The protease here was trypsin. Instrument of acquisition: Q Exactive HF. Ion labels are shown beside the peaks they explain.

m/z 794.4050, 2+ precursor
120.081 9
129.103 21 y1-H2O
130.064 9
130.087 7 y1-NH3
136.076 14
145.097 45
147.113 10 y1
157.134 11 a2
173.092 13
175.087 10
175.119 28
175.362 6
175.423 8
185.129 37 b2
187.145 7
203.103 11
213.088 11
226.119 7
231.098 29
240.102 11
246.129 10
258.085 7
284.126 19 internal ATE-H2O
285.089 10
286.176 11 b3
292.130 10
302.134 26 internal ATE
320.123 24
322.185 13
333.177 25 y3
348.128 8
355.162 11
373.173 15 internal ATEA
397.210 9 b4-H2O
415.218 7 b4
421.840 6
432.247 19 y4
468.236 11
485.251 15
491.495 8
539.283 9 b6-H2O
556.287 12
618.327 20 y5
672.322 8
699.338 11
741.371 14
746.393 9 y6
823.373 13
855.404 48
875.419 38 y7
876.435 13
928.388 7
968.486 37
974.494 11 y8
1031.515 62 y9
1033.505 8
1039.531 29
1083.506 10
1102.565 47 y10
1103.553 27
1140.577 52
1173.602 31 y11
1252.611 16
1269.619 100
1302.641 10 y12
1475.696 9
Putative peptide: LATEAAGVEQWVGEK (confidence 0.99)
PTMs: none | Precursor error: +0.9 ppm | Matched intensity: 37%